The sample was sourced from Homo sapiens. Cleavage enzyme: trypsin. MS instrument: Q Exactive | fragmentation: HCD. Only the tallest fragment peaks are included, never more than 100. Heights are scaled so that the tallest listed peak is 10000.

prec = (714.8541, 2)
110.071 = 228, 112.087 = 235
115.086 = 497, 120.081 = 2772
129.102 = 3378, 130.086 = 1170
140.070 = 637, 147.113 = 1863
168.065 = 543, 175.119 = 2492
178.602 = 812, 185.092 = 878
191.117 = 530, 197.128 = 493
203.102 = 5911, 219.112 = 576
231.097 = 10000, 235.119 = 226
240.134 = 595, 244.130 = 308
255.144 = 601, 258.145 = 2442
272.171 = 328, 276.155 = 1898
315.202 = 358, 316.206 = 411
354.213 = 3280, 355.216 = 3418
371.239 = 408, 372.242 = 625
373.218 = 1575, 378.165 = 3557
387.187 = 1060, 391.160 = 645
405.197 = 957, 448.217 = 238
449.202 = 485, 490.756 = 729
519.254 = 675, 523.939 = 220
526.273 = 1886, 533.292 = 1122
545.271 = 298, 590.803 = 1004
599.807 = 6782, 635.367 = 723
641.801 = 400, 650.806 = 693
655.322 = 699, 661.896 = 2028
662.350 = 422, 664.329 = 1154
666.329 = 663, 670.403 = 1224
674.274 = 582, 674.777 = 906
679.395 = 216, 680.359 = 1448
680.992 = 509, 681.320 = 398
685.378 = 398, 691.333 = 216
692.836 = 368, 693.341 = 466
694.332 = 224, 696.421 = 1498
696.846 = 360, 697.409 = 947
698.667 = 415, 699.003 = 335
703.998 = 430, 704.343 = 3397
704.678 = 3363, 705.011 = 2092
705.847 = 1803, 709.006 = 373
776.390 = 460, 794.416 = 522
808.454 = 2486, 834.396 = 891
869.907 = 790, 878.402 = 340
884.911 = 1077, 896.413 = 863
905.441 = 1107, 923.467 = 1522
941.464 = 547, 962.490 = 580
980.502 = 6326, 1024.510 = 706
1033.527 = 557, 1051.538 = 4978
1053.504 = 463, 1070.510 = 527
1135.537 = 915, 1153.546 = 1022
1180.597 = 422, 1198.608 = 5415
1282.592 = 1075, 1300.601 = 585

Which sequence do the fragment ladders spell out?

Precursor m/z 714.8541 at 2+ works out to 1427.694 Da neutral mass.

In the y series, reading runs from the C-terminus and begins at water plus a proton (19.018):
y1 147.113: +128.095 = K
y2 276.155: +129.042 = E
y3 405.197: +129.042 = E
y4 533.292: +128.095 = K
y5 680.359: +147.067 = F
y6 808.454: +128.095 = K
y8 980.502: +172.048 = a gap that may be D + G (this step gives no order)
y9 1051.538: +71.036 = A
y10 1198.608: +147.070 = F
Subtract the last y ion from the whole peptide (MH+): 230.09 = a gap that may be E + T, or M + V (this step gives no order)

b series, reading in from the N-terminus, initial value a proton (1.007):
b2 231.097: +230.090 = a gap that may be E + T, or M + V (this step gives no order)
b3 378.165: +147.068 = F
b4 449.202: +71.037 = A
b ion 896.413: +447.211 = unidentified residues
b ion 1024.510: +128.097 = K
b ion 1153.546: +129.036 = E
b ion 1282.592: +129.046 = E
From: last b ion; to: whole peptide (MH+ - H2O); difference: 128.10 = K

These steps get as far as (230.090 Da)FA(172.048 Da)KFKEEK, leaving the gaps open.

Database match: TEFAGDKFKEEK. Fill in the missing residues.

The gap of 230.090 is TE, calculated 230.090.
The gap of 172.048 is GD, calculated 172.048.
Calculated mass 1427.693 Da; observed 1427.694 Da.

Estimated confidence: high
Peak labels: 120.081 -> immonium F, 129.102 -> y(1)-H2O, 130.086 -> y(1)-NH3, 147.113 -> y(1), 191.117 -> internal FA-CO, 203.102 -> a(2), 219.112 -> internal FA, 231.097 -> b(2), 244.130 -> internal DK, 258.145 -> y(2)-H2O, 276.155 -> y(2), 378.165 -> b(3), 387.187 -> y(3)-H2O, 391.160 -> internal FAGD, 405.197 -> y(3), 448.217 -> internal GDKF, 449.202 -> b(4), 490.756 -> y(8)^2+, 526.273 -> y(9)^2+, 533.292 -> y(4), 590.803 -> y(10)-H2O^2+, 599.807 -> y(10)^2+, 641.801 -> b(11)^2+, 655.322 -> y(11)-H2O^2+, 662.350 -> y(5)-H2O, 664.329 -> y(11)^2+, 680.359 -> y(5), 705.847 -> precursor-H2O^2+, 808.454 -> y(6), 878.402 -> b(8)-H2O, 896.413 -> b(8), 962.490 -> y(8)-H2O, 980.502 -> y(8), 1024.510 -> b(9), 1033.527 -> y(9)-H2O, 1051.538 -> y(9), 1135.537 -> b(10)-H2O, 1153.546 -> b(10), 1180.597 -> y(10)-H2O, 1198.608 -> y(10), 1282.592 -> b(11)